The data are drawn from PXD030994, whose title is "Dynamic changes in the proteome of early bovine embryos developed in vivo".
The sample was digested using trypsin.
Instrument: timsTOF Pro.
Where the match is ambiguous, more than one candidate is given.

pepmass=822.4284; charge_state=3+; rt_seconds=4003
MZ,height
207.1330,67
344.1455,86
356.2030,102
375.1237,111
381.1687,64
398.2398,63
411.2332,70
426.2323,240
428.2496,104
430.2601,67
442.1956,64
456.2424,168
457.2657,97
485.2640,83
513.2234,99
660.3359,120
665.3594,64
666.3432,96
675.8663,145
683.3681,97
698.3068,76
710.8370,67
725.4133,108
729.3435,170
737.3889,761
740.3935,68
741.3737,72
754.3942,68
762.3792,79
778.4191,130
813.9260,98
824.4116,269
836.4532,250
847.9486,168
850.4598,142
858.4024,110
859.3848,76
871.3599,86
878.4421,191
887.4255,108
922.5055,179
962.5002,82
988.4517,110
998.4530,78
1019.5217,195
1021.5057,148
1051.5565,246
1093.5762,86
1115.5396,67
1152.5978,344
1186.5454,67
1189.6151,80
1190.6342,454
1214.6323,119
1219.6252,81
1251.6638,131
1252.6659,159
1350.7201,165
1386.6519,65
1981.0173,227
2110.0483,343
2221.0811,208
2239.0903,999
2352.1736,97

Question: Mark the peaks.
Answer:
mz,ion
737.3889,y6
836.4532,y7
1051.5565,y9
1152.5978,y10
1251.6638,y11
1350.7201,y12
675.8663,y12++
725.4133,y13++
1981.0173,y18
2110.0483,y19
2239.0903,y20
2352.1736,y21
485.2640,b4
887.4255,b8
1115.5396,b10
1214.6323,b11
2221.0811,y20-H2O
754.3942,b7-H2O
998.4530,b9-H2O
457.2657,a4
344.1455,internal DEV
1252.6659,y11 isotope

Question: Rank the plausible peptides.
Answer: LIEESSIDEVVVTNTVPHEVQK
Certainty: 99%
Likely also present: APSVATVGSIC[Carbamidomethyl]DLNLK (2+, m/z 822.93): b5 426.2323, b8 683.3681, y6 762.3792, y11 1219.6252